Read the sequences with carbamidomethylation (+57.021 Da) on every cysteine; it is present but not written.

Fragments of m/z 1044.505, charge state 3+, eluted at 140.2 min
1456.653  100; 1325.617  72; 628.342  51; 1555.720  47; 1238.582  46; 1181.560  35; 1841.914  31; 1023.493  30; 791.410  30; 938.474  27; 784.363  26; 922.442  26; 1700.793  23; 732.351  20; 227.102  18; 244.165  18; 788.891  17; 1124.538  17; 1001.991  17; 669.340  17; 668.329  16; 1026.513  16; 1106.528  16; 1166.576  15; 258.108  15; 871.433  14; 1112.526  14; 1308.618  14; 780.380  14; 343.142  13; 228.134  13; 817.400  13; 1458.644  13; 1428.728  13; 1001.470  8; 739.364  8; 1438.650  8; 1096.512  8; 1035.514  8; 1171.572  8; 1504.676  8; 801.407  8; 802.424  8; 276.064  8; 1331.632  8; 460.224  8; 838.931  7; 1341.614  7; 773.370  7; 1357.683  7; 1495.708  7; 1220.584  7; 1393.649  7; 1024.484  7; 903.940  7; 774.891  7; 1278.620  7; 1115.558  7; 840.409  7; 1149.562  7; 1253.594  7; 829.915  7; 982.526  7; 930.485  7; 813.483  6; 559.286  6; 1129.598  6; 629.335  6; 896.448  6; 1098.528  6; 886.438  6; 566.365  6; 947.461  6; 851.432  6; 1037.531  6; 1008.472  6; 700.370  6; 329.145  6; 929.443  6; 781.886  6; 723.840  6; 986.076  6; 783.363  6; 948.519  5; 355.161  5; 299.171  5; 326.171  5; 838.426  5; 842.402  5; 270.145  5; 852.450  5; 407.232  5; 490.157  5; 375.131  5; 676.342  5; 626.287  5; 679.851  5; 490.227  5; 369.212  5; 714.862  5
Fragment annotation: 228.134 is int NI | 276.064 is b2 | 299.171 is int ANI | 375.131 is b3 | 490.157 is b4 | 628.342 is y6 | 723.840 is b12-NH3++ | 732.351 is b12++ | 780.380 is b13-NH3++ | 788.891 is b13++ | 791.410 is y7 | 829.915 is b14-NH3++ | 838.426 is b14++ | 838.931 is b14++ iso1 | 903.940 is b15++ | 922.442 is y8 | 947.461 is b16++ | 1023.493 is y9 | 1098.528 is b9-NH3 | 1106.528 is y10-H2O | 1115.558 is b9 | 1124.538 is y10 | 1181.560 is y11 | 1238.582 is y12 | 1278.620 is b10 | 1325.617 is y13 | 1331.632 is b11-H2O | 1428.728 is y26++ | 1438.650 is y14-H2O | 1456.653 is y14 | 1555.720 is y15
Shortlist:
  CDVDIRKDLYANIVMSGGTTMYPGIADR - 99%
PTMs: only the fixed ones
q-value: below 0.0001
Precursor neutral mass: 3130.493 Da
Order not fixed by the main ion series: C1-D2, I5-L9, A11-N12, P23-R28

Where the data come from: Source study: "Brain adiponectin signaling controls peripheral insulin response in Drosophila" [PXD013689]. Sampled organism(s): Drosophila melanogaster. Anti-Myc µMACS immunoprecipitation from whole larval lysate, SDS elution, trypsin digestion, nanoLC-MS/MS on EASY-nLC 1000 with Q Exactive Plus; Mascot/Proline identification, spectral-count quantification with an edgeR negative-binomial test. Protein cleavage by trypsin.